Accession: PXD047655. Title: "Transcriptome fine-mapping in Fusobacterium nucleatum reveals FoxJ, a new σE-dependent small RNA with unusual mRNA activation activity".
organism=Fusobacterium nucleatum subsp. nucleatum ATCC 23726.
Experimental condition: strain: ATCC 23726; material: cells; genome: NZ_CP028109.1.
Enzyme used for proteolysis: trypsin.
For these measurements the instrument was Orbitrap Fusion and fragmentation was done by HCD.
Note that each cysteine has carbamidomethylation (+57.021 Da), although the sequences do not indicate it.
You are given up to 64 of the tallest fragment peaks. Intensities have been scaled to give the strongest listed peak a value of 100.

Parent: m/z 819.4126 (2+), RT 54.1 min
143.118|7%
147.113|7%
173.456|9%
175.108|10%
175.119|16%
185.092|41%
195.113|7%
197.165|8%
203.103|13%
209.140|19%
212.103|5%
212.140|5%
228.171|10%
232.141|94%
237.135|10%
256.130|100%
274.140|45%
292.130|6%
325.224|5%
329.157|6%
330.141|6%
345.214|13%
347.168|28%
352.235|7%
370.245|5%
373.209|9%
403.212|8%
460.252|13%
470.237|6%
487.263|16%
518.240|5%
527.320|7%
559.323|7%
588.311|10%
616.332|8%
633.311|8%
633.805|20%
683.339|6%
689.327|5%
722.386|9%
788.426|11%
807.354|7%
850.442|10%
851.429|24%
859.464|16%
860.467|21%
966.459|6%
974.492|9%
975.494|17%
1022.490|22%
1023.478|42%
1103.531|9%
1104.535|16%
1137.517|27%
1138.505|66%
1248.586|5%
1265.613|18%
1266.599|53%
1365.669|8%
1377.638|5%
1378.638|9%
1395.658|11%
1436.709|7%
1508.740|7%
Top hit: TTAVKDGDEYVLNGR [firm, 99%]
Molecular formula: C69H112N20O26
Calculated monoisotopic mass: 1636.8057 Da
Intensity explained: 43%
Backbone bonds with an ion: 8 of 14
Residues whose order the peaks leave open: G7-D8, E9-N13
Ion assignments: y(1)+ 175.119, y(2)+ 232.141, y(7)+ 850.442, y(9)+ 1022.490, y(10)+ 1137.517, y(11)+ 1265.613, y(11)++ 633.311, b(2)+ 203.103, b(3)+ 274.140, b(4)+ 373.209, b(6)+ 616.332, y(3)-NH3+ 329.157, y(11)-NH3+ 1248.586, b(2)-H2O+ 185.092, b(3)-H2O+ 256.130, a(2)+ 175.108, a(4)+ 345.214, VK internal 228.171
Probable co-eluting peptide: KIQYEDASITPNTR [z=2] - b(3)+ 370.245, y(4)+ 487.263, y(5)+ 588.311, y(7)+ 788.426, y(8)+ 859.464, y(9)+ 974.492, y(10)+ 1103.531, y(11)+ 1266.599